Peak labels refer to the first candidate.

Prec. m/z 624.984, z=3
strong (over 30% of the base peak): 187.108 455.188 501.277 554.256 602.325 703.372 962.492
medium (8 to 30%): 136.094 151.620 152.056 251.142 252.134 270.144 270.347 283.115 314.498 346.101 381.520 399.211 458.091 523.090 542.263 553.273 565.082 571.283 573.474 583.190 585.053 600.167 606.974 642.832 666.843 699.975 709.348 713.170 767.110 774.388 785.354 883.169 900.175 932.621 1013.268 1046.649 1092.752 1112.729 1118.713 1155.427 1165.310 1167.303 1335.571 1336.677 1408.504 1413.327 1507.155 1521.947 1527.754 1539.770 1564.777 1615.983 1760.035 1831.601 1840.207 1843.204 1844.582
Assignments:
y5(2+) 251.142
internal PAT-H2O 252.134
internal PAT 270.144
b4-NH3 455.188
y5 501.277
b5-H2O 553.273
b5-NH3 554.256
b5 571.283
y6 602.325
y14-H2O(2+) 642.832
y7 703.372
y10 962.492
Top hit: QSQQVPATAGTTTTPATGR
Confidence: fairly confident, 90%
Calculated monoisotopic mass: 1871.9337 Da; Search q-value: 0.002; Protein match: Uncharacterized protein (CHLRE_09g396438v5, A0A2K3DEL6); Residues: 1512-1530; Taxon: Chlamydomonas reinhardtii

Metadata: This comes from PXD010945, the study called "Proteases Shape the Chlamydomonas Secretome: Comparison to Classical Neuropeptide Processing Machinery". The biological material was derived from Chlamydomonas reinhardtii. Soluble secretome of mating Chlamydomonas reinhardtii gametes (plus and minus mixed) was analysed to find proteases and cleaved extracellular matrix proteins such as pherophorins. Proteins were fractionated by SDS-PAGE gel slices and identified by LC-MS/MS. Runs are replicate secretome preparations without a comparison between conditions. Cleavage enzyme: trypsin. MS/MS acquired on Orbitrap Fusion.